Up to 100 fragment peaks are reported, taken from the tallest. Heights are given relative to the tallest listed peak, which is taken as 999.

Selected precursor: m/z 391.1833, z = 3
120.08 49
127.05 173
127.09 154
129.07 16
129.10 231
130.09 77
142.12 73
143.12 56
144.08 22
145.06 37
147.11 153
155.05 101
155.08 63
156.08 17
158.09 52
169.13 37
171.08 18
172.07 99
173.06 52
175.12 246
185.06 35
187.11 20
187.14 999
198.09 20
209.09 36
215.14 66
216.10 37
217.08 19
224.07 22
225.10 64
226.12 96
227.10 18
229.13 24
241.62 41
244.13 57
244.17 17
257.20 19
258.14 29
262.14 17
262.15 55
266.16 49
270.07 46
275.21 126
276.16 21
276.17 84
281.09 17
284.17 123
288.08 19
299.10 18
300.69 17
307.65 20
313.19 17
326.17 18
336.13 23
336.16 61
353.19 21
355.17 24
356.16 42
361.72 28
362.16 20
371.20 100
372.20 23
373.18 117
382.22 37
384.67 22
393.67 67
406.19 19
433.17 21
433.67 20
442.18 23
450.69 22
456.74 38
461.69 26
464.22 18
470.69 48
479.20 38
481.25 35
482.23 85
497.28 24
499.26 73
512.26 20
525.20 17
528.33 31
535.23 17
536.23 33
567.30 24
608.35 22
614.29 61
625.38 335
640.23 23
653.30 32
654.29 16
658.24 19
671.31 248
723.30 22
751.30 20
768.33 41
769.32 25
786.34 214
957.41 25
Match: TIGNN(deam)GDQSHK 99%
Modifications: deamidation on N5
Error: +1.3 ppm
Share of listed intensity explained: 54%
Cleavages seen: 9 of 10
From protein: Dehydrogenase/reductase SDR family member 7 (DHRS7, Q9Y394)
Position in protein: 253-263
Taxon: Homo sapiens
Measured neutral mass: 1170.528 Da
Annotation:
129.10: y1-H2O
130.09: y1-NH3
144.08: int. GN-CO
145.06: int. N(deam)G-CO
147.11: y1
172.07: int. GN
173.06: int. N(deam)G
187.14: a2
198.09: int. QS-H2O
215.14: b2
216.10: int. QS
225.10: int. SH
241.62: y4-NH3++
244.17: a3
266.16: y2-H2O
284.17: y2
288.08: int. N(deam)GD
307.65: y5++
336.16: y6++
353.19: y3-H2O
371.20: y3
384.67: y7-H2O++
393.67: y7++
442.18: y8-NH3++
450.69: y8++
470.69: y9-NH3++
479.20: y9++
481.25: y4-H2O
482.23: y4-NH3
499.26: y4
614.29: y5
653.30: y6-H2O
654.29: y6-NH3
671.31: y6
768.33: y7-H2O
769.32: y7-NH3
786.34: y7
957.41: y9

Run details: Material from Homo sapiens was analysed. Recorded for this sample: clinical group: histologically normal; time: fetal; material: liver; extract: basic reversed-phase peptide fractionation; method: basic reversed-phase fractionation, LTQ Orbitrap Elite; fraction: 18. Proteins were cut into peptides with trypsin. Method used for fragmentation: HCD.